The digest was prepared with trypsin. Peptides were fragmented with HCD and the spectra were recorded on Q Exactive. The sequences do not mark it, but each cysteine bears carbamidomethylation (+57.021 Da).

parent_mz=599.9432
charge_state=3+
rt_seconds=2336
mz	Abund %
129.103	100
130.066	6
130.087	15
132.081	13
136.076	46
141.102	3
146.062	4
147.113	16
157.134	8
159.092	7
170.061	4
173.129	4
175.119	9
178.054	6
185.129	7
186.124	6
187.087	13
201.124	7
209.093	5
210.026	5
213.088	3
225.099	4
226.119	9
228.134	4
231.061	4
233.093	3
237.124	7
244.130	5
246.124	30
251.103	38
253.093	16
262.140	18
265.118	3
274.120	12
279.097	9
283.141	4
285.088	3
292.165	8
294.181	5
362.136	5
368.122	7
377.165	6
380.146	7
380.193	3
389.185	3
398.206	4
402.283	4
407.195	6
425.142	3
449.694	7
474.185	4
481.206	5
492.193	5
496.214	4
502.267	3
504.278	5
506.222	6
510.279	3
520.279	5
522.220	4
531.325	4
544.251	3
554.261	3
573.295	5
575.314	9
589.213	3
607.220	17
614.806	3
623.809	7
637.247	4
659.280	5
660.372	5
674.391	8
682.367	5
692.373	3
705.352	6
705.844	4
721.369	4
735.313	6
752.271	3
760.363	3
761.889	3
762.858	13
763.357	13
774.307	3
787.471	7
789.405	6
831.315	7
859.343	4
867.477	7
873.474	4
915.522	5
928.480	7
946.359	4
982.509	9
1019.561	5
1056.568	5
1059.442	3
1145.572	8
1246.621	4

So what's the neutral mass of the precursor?
The calculation (m/z − 1.00728) × 3 returns 1796.808 Da.

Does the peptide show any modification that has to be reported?
No, nothing to report.

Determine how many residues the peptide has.
The peptide is 14 residues long.

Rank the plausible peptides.
- SWDYTYDGKKEMFK (confidence 99%)

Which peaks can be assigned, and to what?
y1-H2O 129.10
y1-NH3 130.09
Imm-Y 136.08
y1 147.11
Imm-W 159.09
a2 246.12
b2 274.12
y2 294.18
DYT-H2O internal 362.14
DYT internal 380.15
KEM internal 389.19
y4 554.26
y9++ 573.30
y10-H2O++ 614.81
y10++ 623.81
y5 682.37
y11++ 705.35
y12++ 762.86
y12++ 13C 763.36
y7 867.48
y8 982.51
y9 1145.57
y10 1246.62